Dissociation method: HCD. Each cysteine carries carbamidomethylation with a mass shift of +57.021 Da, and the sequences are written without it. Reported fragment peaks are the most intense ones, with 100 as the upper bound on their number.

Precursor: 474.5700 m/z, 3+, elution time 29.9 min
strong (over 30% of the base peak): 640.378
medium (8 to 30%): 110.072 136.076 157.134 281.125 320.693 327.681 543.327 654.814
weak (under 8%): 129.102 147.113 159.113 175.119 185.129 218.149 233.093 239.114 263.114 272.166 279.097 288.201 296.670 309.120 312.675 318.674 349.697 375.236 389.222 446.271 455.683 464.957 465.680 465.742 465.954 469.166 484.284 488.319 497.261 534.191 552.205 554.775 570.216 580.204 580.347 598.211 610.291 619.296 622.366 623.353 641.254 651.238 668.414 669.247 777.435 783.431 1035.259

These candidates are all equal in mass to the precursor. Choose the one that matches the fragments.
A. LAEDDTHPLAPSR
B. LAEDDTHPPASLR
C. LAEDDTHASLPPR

The peptide is LAEDDTHPPASLR (B).

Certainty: high
Annotated peaks:
m/z 175.119: y1
m/z 288.201: y2
m/z 375.236: y3
m/z 446.271: y4
m/z 543.327: y5
m/z 272.166: y5 2+
m/z 640.378: y6
m/z 320.693: y6 2+
m/z 777.435: y7
m/z 389.222: y7 2+
m/z 497.261: y9 2+
m/z 554.775: y10 2+
m/z 619.296: y11 2+
m/z 654.814: y12 2+
m/z 185.129: b2
m/z 622.366: y6-H2O
m/z 623.353: y6-NH3
m/z 610.291: y11-H2O 2+
m/z 157.134: a2
m/z 239.114: TH internal
m/z 469.166: DDTH internal
m/z 110.072: imm. H